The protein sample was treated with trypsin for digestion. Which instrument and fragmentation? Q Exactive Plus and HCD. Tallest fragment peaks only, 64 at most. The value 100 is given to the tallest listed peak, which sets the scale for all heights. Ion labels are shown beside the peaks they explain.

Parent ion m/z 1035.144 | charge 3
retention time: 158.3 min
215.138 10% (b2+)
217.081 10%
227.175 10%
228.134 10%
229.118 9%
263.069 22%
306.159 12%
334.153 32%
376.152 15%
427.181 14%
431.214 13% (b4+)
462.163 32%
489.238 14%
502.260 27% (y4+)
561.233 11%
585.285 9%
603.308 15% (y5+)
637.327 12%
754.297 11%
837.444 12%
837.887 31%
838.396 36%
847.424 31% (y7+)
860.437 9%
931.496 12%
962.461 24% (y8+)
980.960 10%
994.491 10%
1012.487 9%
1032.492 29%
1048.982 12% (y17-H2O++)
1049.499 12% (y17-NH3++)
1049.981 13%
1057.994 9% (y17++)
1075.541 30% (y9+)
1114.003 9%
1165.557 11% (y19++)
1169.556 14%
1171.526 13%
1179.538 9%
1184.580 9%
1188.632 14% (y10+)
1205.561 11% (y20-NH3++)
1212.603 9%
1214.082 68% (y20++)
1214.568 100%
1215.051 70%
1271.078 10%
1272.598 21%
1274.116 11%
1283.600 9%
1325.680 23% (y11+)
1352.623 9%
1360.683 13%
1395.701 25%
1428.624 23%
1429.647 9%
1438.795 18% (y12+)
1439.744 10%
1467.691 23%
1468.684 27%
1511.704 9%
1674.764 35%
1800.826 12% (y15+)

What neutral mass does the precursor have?
It comes to 3102.410 Da, via (m/z − 1.00728) × 3.

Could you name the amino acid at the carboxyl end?
R, arginine.

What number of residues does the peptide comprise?
The peptide has 26 residues.

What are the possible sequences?
1) LTTDMDPSQQWC[Carbamidomethyl]SDLHLLDMLTPTER (0.99)